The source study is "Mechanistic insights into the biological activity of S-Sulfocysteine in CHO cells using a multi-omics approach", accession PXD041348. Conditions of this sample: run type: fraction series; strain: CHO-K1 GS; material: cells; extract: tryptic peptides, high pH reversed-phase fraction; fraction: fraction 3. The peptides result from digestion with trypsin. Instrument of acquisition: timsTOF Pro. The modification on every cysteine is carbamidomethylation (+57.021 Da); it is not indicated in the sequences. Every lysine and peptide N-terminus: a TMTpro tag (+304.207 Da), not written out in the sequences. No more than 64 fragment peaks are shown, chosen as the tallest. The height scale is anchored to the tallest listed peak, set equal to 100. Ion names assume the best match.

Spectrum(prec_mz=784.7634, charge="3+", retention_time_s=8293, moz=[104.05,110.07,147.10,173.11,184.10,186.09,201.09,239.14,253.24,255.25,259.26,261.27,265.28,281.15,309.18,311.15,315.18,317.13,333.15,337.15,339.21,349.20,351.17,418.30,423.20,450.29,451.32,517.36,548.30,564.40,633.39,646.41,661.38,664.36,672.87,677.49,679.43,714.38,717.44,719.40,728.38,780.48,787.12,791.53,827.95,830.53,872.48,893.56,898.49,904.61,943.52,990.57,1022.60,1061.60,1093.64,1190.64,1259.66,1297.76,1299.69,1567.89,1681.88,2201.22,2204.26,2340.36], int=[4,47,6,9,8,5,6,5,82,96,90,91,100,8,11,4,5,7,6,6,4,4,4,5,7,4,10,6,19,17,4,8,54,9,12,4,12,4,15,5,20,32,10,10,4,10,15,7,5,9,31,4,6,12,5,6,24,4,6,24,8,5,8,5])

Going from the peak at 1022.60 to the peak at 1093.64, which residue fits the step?
The peaks are 71.04 apart, matching alanine (A) with residue mass 71.04.

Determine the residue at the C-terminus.
That is leucine or isoleucine (L/I).

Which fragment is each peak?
{"661.38": "b3", "780.48": "y4", "943.52": "b6", "548.30": "b2", "564.40": "y2", "872.48": "b5", "679.43": "y3", "893.56": "y5", "317.13": "internal NAM", "1022.60": "y6", "1093.64": "y7", "633.39": "a3", "104.05": "M immonium"}

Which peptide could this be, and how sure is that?
QDLPNAMNAAEITDKL (99%)

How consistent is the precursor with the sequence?
With a calculated m/z of 784.7623, the error comes to +1.4 ppm.

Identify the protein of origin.
ADP-ribosylation factor (Arf1, A0A8C2M4T3), residues 128 to 143 (other genes whose proteins hold it: 3).

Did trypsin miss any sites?
1 skipped, after K15.